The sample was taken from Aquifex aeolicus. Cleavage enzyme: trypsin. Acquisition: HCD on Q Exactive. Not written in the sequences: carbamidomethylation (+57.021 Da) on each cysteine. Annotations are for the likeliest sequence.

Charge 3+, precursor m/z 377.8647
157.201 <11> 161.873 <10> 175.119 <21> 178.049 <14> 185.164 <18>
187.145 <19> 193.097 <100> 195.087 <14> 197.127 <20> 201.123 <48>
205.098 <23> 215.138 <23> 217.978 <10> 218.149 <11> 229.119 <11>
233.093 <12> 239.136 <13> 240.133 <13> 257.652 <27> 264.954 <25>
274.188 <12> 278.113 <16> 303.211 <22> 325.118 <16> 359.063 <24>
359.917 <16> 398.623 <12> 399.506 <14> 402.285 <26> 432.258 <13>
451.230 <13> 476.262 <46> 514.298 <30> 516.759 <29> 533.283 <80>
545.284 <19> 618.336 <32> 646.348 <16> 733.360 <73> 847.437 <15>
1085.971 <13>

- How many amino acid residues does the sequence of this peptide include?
  The peptide has 9 residues.

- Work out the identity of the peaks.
  303.211 -> y_2; 432.258 -> y_3; 516.759 -> y_8^2; 618.336 -> y_4; 733.360 -> y_5

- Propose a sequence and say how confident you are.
  VADIDWERK, very high